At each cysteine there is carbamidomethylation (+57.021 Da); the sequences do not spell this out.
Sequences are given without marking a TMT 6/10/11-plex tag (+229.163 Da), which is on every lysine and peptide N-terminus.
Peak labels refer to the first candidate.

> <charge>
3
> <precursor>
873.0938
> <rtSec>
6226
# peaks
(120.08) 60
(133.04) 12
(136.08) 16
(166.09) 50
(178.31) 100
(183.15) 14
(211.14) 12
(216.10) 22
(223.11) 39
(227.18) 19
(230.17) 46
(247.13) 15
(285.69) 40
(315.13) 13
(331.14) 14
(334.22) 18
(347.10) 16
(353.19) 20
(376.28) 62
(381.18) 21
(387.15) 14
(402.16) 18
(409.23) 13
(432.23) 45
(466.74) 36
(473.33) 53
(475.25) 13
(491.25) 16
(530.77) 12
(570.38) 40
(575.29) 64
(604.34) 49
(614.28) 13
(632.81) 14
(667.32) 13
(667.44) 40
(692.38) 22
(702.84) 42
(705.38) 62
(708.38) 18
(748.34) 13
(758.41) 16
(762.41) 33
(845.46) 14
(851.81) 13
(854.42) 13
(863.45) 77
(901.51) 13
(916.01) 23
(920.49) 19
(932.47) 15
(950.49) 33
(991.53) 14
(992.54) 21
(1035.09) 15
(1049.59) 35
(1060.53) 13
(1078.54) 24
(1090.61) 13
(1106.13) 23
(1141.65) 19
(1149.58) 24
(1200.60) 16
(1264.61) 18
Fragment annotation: 120.08 F immonium; 133.04 C(cam) immonium; 166.09 y1; 216.10 internal TGG; 223.11 y2; 230.17 whole tag; 315.13 internal QAD; 331.14 internal CAV; 347.10 internal ADC; 381.18 y4; 402.16 internal SQAD; 491.25 b2; 604.34 b3; 705.38 b4; 762.41 b5; 863.45 b6; 932.47 b7-H2O; 950.49 b7; 1060.53 b8-H2O; 1078.54 b8; 1149.58 b9; 1264.61 b10
Assignment: NM(+15.99)ITGTSQADCAVLIIDSTTGGF (0.99)
Chemical formula: C107[13C]4H182N27[15N]O40S2; Theoretical neutral mass: 2616.2614 Da; Error: -0.7 ppm; Intensity explained: 39%; Bond coverage: 12 of 22; Measured neutral mass: 2616.260 Da; Specificity: one end was not made by the enzyme

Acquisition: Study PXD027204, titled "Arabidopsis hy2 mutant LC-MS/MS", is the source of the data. The biological source of the sample is Arabidopsis thaliana. Experimental condition: strain: Col-4; material: seedlings; genotype: wild type; medium: half-strength Murashige and Skoog, 1% sucrose, agar; fraction: 5. The peptides result from digestion with trypsin. The spectra come from Orbitrap Fusion Lumos, and fragmentation was by HCD.